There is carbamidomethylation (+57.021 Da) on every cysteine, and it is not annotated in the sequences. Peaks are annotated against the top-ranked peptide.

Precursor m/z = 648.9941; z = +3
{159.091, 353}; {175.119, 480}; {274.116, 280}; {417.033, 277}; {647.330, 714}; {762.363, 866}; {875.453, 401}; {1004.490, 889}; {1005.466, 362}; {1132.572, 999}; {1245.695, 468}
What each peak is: 159.091 immonium W | 175.119 y1 | 647.330 y5 | 762.363 y6 | 875.453 y7 | 1004.490 y8 | 1132.572 y9
Possible sequences:
* VNDWNAIKEIDEETIR: highly likely
PTMs: none | Molecular formula: C84H133N23O30 | Monoisotopic mass: 1943.9589 Da | Precursor error: +0.8 ppm | Backbone bonds with an ion: 6 of 15 | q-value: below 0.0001 | Protein match: Formate acetyltransferase (pflB, A0A0H2ZQE4) | Protein positions: 200-215 | Organism: Streptococcus pneumoniae | Neutral mass: 1943.960 Da

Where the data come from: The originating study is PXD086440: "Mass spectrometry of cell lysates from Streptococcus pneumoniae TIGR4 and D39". Species listed for the study: Streptococcus pneumoniae TIGR4 and Streptococcus pneumoniae D39. Sample details: strain: D39; genotype: wild type; material: cell lysate; extract: size-exclusion fractions 4-5, >10 kDa, SDS-PAGE band. Proteolysis: trypsin. Data acquired on Q Exactive HF.